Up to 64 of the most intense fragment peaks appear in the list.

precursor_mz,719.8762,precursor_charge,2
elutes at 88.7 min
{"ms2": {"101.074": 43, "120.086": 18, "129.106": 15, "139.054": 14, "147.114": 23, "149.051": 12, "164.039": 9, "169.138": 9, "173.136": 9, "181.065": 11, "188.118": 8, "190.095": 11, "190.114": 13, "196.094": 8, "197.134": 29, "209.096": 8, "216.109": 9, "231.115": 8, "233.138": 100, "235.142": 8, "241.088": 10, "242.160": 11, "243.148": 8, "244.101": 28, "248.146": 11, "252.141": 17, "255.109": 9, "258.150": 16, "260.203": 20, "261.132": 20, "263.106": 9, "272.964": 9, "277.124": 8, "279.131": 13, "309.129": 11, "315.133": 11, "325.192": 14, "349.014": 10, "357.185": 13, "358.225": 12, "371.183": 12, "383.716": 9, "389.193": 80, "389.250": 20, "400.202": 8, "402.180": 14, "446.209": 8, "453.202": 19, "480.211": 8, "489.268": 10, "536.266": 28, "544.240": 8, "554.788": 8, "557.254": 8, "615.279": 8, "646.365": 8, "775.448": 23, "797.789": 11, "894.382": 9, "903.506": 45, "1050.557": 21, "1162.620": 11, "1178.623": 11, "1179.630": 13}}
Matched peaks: imm(Q) at 101.07, imm(F) at 120.09, y1-H2O at 129.11, y1 at 147.11, b2-CH4SO at 197.13, a2 at 233.14, y2 at 260.20, b2 at 261.13, int ANE at 315.13, b3-CH4SO at 325.19, int NEL at 357.19, b3-H2O at 371.18, b3 at 389.19, y3 at 389.25, b4 at 536.27, y11^2 at 646.37, y8 at 903.51, y9 at 1050.56, y10 at 1178.62, y10 M+1 at 1179.63
Interpretation: M[Oxidation]LQFESLANELK (99%)
Modified residues: oxidation on M1; Calculated monoisotopic mass: 1437.7174 Da; Error: +14.2 ppm; Explained intensity: 53%; Cleavages seen: 7 of 11; Neutral mass: 1437.738 Da; Order not fixed by the main ion series: E5-N9

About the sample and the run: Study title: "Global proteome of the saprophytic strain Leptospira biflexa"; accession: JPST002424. Digestion protease: trypsin. Spectra were acquired on Q Exactive.